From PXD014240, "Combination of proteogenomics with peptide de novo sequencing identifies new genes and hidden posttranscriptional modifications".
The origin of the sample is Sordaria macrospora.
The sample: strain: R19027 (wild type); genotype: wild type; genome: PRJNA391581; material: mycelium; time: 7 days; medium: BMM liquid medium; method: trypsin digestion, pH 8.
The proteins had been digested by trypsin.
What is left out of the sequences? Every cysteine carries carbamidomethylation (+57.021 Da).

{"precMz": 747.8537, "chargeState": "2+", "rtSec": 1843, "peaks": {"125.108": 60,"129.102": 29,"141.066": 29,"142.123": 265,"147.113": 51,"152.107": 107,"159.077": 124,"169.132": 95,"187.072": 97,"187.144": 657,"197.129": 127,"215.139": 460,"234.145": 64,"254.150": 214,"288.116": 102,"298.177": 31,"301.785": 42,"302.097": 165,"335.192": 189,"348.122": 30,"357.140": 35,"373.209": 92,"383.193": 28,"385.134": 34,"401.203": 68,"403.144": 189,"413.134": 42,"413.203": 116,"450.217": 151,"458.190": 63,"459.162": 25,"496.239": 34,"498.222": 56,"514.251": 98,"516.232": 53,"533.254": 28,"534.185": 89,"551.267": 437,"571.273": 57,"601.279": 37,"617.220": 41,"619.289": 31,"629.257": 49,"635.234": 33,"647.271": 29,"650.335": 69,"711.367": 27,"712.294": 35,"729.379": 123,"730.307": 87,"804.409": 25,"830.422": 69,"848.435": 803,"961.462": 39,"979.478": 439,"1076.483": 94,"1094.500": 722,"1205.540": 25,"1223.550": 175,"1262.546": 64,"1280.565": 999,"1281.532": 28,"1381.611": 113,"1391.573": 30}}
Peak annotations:
147.113	y(1) +K
234.145	y(2) +S
335.192	y(3) +T
450.217	y(4) +D
551.267	y(5) +T
650.335	y(6) +V
848.435	y(8) +TP
979.478	y(9) +M
1094.500	y(10) +D
1223.550	y(11) +E
1280.565	y(12) +G
1381.611	y(13) +T
215.139	b(2) +LT
401.203	b(4) +GE
516.232	b(5) +D
647.271	b(6) +M
129.102	y(1)-H2O
533.254	y(5)-H2O
729.379	y(7)-H2O
830.422	y(8)-H2O
961.462	y(9)-H2O
1076.483	y(10)-H2O
1205.540	y(11)-H2O
1262.546	y(12)-H2O
197.129	b(2)-H2O
254.150	b(3)-H2O
383.193	b(4)-H2O
498.222	b(5)-H2O
629.257	b(6)-H2O
730.307	b(7)-H2O
187.144	a(2)
373.209	a(4)
141.066	int. TG-H2O
159.077	int. TG
187.072	int. GE
288.116	int. TGE
298.177	int. TPV
302.097	int. GED
348.122	int. DMT
403.144	int. TGED
413.203	int. PVTD
514.251	int. PVTDT
601.279	int. PVTDTS
Match: LTGEDMTPVTDTSK 0.99
Elemental formula: C61H103N15O26S | Calculated mass: 1493.6919 Da | Share of listed intensity explained: 86% | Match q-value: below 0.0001 | From protein: Probable dipeptidyl-aminopeptidase B (SMACR_05958, A0A8S8ZUQ2) | Position in protein: 576-589 | Neutral mass: 1493.693 Da | Residues whose order the peaks leave open: T7-P8